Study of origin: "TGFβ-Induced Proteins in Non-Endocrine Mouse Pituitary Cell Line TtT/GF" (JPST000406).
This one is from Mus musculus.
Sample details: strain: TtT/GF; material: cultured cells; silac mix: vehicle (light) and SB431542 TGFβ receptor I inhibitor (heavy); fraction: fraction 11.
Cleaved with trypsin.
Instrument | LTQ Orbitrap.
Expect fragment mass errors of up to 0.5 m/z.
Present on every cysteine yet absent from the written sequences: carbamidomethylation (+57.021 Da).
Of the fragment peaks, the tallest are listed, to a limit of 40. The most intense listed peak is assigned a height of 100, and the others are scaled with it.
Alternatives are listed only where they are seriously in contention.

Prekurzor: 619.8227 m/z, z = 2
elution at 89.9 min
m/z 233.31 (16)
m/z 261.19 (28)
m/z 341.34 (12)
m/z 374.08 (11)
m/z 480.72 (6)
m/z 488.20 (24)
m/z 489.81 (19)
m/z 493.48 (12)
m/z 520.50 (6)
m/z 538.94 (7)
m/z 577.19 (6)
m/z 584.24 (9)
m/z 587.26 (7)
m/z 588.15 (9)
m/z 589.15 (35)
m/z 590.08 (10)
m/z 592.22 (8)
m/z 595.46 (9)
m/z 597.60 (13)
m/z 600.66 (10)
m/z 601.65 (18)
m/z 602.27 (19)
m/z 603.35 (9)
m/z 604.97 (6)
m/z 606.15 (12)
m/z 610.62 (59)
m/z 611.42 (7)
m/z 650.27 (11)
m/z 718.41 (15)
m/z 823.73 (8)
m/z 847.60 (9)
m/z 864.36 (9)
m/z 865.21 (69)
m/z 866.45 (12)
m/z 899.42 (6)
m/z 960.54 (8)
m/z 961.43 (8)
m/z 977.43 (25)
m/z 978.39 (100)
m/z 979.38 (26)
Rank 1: LFIFETFCR(+6), 0.99
PTMs: a heavy SILAC label on R9
Chemical formula: C53[13C]6H85N13O14S
Calculated mass: 1237.6261 Da
Bonds covered: 6 of 8
Organism: Mus musculus
Fragment ions:
y(7) 978.39
y(6) 865.21
precursor-H2O²⁺ 610.62
y(4) 589.15
b(2) 261.19
y(7) iso1 979.38
y(3) 488.20
y(7)²⁺ 489.81
y(5) 718.41
y(2) 341.34
b(3) 374.08
b(5) 650.27
y(4) iso1 590.08
y(7)-H2O²⁺ 480.72